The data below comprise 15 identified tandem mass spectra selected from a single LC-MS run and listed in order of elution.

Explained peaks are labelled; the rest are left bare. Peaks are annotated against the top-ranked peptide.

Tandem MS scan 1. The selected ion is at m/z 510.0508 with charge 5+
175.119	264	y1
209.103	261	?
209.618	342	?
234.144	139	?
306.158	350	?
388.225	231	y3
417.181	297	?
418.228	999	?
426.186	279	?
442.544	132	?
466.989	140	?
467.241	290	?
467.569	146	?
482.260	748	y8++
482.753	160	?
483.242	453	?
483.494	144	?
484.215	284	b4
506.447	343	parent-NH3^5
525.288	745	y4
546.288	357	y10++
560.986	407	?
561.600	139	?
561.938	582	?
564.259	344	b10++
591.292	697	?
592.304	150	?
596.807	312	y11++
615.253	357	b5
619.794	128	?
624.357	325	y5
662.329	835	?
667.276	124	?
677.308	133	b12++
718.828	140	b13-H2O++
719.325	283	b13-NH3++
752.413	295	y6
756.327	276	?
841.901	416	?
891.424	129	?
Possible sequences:
#1 DPDRMPGKTEPETAGPNQVHNVR at M+1 (confidence 90%)

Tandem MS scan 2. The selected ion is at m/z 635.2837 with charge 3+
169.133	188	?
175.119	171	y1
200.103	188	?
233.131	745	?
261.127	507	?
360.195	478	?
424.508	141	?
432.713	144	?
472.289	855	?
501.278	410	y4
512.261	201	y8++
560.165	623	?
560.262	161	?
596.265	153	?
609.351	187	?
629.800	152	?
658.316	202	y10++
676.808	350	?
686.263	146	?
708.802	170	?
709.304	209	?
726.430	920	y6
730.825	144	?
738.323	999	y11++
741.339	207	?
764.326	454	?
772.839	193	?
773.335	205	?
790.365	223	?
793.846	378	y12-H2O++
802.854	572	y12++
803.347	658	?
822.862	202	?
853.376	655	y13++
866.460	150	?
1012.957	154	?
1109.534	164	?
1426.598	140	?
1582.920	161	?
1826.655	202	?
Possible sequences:
#1 [+42.0106]-GVTEC[+57.0215]YEC[+57.0215]HPKPTQR (confidence 99%)

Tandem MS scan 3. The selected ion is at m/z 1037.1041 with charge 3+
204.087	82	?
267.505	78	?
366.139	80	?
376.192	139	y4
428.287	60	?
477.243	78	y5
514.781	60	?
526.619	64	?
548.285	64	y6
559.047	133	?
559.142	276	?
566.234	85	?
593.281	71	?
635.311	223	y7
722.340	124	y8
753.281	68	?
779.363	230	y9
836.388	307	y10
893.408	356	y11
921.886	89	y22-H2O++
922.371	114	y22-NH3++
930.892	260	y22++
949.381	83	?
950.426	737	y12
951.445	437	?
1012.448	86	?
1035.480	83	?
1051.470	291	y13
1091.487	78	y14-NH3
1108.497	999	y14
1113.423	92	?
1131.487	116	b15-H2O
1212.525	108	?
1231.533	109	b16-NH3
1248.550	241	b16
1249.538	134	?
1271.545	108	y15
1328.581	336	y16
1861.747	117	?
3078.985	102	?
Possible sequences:
#1 GSQGGGGGGSSSSSVVSSGGDEGYGTGGGGSSATSGGR at M+1 (confidence 90%)

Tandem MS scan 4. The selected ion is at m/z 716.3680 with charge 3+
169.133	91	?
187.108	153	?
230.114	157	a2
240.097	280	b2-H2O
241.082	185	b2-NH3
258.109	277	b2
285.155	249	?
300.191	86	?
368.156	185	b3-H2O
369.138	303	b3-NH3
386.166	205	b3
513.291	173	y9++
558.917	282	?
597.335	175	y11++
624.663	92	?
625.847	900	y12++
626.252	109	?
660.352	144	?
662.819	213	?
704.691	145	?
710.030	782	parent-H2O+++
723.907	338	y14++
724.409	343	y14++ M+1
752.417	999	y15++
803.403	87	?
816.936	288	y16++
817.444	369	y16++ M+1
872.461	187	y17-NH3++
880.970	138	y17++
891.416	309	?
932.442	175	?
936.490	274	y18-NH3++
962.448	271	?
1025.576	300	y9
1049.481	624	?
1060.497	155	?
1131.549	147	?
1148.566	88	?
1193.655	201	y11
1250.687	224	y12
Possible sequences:
#1 QEQQEGPVGPAPSRPALQEK at M+1 (confidence 90%)

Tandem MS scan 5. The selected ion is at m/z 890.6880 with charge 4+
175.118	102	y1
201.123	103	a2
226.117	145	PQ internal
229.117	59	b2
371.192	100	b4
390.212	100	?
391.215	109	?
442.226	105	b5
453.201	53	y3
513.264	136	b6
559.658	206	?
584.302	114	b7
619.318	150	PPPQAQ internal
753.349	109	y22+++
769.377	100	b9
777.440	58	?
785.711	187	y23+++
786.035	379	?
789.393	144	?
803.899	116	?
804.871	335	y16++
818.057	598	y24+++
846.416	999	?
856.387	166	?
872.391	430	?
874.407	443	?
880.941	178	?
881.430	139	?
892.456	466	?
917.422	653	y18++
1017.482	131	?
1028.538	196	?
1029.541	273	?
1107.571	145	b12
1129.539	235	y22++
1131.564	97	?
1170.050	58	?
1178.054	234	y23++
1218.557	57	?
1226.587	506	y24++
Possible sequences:
#1 DLAAAAAQGPQLPPPQAQPQPSGTGGGVSGQDRYDR at M+1 (confidence 90%)

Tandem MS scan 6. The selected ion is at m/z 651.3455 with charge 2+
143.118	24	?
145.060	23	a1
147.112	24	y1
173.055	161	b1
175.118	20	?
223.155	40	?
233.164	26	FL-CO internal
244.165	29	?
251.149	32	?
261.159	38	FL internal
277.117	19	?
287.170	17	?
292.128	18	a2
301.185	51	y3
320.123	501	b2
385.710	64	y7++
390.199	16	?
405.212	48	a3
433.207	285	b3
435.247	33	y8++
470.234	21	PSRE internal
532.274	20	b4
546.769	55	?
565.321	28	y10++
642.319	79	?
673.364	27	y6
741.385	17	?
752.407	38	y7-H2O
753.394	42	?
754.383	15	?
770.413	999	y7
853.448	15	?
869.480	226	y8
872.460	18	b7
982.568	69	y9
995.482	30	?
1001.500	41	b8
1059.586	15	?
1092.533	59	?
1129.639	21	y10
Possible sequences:
#1 [+43.0058]-EFLVPSREPGK (confidence 99%)

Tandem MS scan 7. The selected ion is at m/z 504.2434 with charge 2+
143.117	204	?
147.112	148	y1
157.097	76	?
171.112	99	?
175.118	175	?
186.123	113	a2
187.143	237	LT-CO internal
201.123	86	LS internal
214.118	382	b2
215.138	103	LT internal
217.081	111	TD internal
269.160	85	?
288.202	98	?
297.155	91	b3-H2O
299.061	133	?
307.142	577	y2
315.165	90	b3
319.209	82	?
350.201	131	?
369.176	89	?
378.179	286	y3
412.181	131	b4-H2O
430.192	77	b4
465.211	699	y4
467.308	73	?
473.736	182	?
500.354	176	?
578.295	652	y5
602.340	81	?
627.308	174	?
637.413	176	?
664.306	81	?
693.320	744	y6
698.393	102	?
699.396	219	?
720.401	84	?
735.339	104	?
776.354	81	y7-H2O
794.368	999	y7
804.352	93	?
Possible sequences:
#1 [+43.0058]-GLTDLSAC[+57.0215]K (confidence 99%)

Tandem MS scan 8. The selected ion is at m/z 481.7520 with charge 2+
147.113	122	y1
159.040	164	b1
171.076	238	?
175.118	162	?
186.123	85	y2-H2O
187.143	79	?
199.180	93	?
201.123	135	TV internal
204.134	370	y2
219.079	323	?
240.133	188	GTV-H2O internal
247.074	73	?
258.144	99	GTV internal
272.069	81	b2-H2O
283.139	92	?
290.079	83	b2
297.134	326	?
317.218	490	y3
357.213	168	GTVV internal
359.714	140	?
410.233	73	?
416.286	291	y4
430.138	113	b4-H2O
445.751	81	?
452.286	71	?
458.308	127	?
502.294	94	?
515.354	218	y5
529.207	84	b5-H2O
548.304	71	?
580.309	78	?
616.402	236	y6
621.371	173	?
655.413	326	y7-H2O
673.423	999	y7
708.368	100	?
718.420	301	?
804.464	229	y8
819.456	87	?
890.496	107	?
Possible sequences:
#1 [+43.0058]-DMGTVVLGK (confidence 99%)

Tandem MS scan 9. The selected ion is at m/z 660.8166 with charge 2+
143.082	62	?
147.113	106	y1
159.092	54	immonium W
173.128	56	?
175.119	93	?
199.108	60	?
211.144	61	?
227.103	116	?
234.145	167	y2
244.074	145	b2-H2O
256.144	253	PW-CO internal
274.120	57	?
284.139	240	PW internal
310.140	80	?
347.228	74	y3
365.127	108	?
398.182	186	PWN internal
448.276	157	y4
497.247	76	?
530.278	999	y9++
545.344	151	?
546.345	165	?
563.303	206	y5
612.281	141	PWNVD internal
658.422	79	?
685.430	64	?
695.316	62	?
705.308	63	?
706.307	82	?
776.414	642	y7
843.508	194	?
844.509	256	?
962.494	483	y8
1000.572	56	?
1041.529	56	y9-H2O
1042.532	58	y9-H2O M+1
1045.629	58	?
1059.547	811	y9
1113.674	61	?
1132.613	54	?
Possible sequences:
#1 [+43.0058]-SMPWNVDTLSK (confidence 99%)

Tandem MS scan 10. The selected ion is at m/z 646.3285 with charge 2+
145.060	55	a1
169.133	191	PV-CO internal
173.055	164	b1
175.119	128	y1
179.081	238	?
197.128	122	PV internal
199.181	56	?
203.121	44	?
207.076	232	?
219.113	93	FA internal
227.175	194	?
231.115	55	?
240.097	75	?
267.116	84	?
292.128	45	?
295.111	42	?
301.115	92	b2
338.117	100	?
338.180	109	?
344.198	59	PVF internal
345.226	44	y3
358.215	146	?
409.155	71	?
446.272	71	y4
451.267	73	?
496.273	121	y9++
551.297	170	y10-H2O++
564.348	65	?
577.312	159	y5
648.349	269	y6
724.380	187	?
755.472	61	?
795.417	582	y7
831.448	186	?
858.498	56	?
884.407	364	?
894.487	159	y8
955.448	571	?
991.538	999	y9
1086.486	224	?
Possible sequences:
#1 [+43.0058]-EQPVFAMTGLR (confidence 99%)

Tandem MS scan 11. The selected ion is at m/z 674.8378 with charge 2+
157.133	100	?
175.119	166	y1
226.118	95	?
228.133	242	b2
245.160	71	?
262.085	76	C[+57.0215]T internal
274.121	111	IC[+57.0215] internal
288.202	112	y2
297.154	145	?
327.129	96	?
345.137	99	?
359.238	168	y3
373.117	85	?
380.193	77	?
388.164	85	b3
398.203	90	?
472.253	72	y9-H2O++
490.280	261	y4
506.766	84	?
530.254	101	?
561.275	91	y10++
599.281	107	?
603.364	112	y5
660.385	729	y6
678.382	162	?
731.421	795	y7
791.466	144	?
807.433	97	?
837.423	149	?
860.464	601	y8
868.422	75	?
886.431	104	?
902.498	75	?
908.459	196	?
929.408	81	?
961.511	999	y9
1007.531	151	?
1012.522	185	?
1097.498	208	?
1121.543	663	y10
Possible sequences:
#1 [+43.0058]-AIC[+57.0215]TEAGLMALR (confidence 99%)

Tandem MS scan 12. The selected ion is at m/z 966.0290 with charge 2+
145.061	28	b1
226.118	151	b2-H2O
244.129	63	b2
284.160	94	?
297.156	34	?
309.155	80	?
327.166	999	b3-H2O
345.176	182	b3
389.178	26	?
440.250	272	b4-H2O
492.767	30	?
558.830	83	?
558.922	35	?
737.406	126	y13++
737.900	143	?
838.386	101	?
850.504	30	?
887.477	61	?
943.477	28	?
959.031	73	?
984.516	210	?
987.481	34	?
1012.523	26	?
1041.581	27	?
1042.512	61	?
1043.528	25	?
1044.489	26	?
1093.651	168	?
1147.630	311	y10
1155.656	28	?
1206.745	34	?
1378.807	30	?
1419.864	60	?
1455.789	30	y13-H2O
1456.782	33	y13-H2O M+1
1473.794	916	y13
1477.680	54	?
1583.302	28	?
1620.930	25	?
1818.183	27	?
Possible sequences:
#1 [+43.0058]-TVTIPTQPYQDIVTALK (confidence 90%)

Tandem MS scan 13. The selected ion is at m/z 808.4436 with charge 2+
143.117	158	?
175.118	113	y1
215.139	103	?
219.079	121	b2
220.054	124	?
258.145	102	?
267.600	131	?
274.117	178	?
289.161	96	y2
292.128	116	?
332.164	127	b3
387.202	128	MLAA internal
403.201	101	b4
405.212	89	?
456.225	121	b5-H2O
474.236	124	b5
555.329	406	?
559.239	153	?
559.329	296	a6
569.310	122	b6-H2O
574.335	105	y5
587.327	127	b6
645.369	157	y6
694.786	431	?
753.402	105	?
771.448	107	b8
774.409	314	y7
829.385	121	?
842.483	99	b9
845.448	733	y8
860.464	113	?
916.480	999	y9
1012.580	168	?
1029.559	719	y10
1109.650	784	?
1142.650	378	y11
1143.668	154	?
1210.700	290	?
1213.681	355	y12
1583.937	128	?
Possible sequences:
#1 SMLAALIAAQ[+0.9840]ATALNR (confidence 99%)

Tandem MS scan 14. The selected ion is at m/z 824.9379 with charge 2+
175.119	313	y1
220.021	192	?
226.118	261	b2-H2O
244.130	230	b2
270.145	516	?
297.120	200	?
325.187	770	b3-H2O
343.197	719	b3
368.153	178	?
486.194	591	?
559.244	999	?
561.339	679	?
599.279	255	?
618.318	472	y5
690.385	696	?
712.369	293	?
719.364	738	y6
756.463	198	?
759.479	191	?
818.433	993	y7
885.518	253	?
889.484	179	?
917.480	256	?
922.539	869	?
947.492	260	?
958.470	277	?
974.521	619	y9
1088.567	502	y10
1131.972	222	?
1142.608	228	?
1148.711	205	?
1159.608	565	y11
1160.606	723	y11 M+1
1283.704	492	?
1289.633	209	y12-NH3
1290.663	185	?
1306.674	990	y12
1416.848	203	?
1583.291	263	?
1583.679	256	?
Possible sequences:
#1 [+43.0058]-LSVFANGVVTSIQDR (confidence 99%)

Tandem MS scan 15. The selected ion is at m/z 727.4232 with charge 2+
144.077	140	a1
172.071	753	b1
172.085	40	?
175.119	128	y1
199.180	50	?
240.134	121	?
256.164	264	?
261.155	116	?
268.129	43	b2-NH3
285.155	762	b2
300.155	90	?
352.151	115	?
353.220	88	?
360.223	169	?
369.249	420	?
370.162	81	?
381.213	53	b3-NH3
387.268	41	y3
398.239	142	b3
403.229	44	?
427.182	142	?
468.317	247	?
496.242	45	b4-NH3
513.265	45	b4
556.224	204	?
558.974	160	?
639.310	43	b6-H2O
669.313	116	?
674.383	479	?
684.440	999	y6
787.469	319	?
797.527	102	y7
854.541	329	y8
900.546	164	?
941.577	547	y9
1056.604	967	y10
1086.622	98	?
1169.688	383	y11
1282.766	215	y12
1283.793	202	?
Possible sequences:
#1 [+43.0058]-QLLDSGLPSLLVR (confidence 99%)

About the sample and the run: Species: Homo sapiens. Proteins were proteolysed with trypsin. Ions fragmented via HCD.